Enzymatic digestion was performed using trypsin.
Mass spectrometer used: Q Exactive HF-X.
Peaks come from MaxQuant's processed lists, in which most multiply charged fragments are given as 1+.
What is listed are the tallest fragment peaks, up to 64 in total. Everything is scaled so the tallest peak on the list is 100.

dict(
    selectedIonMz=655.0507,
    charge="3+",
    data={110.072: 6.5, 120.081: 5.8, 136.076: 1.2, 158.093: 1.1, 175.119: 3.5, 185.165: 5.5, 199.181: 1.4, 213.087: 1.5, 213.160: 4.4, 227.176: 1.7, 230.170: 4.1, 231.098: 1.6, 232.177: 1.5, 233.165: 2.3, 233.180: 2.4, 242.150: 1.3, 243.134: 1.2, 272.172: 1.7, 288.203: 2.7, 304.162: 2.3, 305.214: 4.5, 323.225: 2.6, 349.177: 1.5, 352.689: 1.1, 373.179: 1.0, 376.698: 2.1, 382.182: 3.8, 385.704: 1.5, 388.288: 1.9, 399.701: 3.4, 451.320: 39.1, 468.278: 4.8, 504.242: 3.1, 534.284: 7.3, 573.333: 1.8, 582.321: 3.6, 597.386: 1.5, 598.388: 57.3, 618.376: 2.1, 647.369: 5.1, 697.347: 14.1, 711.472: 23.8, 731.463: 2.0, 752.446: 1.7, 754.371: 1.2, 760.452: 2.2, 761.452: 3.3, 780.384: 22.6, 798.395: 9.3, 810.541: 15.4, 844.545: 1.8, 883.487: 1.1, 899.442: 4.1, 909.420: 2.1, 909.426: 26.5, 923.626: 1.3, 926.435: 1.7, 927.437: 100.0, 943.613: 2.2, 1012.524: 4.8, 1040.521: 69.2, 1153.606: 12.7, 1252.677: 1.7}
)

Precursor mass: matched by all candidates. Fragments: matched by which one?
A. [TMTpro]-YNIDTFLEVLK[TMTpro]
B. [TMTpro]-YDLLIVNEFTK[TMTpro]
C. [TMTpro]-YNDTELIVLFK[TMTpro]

It's C: [TMTpro]-YNDTELIVLFK[TMTpro]. Count the b and y ions that match: 3 for A, 2 for B and 13 for C.

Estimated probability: 0.99
Fragment annotation: 927.437 (b5), 1040.521 (b6), 598.388 (y2), 451.320 (y1), 909.426 (b5-H2O), 711.472 (y3), 780.384 (b4-H2O), 810.541 (y4), 697.347 (b3), 1153.606 (b7), 798.395 (b4), 120.081 (imm. F), 185.165 (internal-IV-CO), 468.278 (b1), 1012.524 (a6), 305.214 (intact tag), 213.160 (internal-IV), 899.442 (a5), 582.321 (b2), 227.176 (internal-LI), 1252.677 (b8), 231.098 (internal-TE), 213.087 (internal-TE-H2O), 199.181 (internal-LI-CO), 923.626 (y5), 136.076 (imm. Y), 243.134 (internal-EL)